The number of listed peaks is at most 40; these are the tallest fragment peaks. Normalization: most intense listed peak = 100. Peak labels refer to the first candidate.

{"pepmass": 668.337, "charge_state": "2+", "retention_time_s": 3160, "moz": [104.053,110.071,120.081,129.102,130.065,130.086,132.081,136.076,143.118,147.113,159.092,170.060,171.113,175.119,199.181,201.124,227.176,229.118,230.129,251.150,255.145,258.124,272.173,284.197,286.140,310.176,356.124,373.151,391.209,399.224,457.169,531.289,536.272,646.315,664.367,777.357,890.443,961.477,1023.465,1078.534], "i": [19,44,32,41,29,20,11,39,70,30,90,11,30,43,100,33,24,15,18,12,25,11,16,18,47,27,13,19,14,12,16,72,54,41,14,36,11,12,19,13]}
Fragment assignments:
* 147.113 = y1 +K
* 310.176 = y2 +Y
* 536.272 = y4 +PE
* 664.367 = y5 +K
* 258.124 = b2 +WA
* 373.151 = b3 +D
* 129.102 = y1-H2O
* 130.086 = y1-NH3
* 230.129 = a2
* 136.076 = imm. Y
* 159.092 = imm. W
Best candidate: WADLWKPEYK (90%)
Theoretical neutral mass: 1334.6659 Da
Share of listed intensity explained: 30%
Bond coverage: 6 of 9
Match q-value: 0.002
Residues the ladder does not order: W1-A2, L4-W5, P7-E8

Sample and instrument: Cleavage enzyme: trypsin. Fragmentation by HCD.